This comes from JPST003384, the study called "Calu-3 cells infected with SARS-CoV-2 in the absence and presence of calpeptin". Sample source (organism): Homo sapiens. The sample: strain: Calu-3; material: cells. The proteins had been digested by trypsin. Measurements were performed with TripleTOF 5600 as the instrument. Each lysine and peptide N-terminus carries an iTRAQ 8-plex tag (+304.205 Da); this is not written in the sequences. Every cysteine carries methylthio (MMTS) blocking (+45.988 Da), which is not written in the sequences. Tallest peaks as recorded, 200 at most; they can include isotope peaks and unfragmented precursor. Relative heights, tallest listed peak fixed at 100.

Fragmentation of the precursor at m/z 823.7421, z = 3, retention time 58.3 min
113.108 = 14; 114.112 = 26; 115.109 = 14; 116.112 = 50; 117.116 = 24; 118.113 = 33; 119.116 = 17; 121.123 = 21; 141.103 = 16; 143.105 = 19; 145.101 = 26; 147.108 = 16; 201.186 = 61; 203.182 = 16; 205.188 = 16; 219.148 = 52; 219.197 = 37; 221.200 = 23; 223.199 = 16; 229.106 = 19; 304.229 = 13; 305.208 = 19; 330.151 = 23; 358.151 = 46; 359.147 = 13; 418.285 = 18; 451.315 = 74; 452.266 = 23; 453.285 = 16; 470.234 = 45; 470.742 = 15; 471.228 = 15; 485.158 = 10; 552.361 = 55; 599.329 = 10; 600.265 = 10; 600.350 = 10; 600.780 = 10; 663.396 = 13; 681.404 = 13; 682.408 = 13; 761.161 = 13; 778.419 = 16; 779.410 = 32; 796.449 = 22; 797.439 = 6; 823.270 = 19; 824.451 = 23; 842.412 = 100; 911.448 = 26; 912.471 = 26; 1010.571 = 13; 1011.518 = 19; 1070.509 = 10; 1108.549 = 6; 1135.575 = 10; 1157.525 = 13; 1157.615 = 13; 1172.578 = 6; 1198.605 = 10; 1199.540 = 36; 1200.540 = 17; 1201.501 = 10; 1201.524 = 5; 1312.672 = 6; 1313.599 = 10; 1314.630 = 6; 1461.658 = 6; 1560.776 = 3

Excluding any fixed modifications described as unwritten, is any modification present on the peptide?
Yes. Mods: oxidation on M2.

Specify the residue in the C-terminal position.
K = lysine.

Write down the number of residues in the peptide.
Length: 15 residues.

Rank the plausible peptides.
FM(ox)QDPMEIFVDDETK
P(correct): 0.99

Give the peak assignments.
tag reporter 113.108
tag reporter 114.112
tag reporter 115.109
tag reporter 116.112
tag reporter 117.116
tag reporter 118.113
tag reporter 119.116
tag reporter 121.123
y(1) 451.315
int. PMEI 471.228
y(2) 552.361
b(2) 599.329
y(3)-H2O 663.396
y(3) 681.404
y(4)-H2O 778.419
y(4)-NH3 779.410
y(4) 796.449
b(4) 842.412
y(5) 911.448
b(6) 1070.509
y(7) 1157.615
b(7) 1199.540
b(7) M+1 1200.540

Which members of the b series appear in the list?
b2, b4, b6 and b7.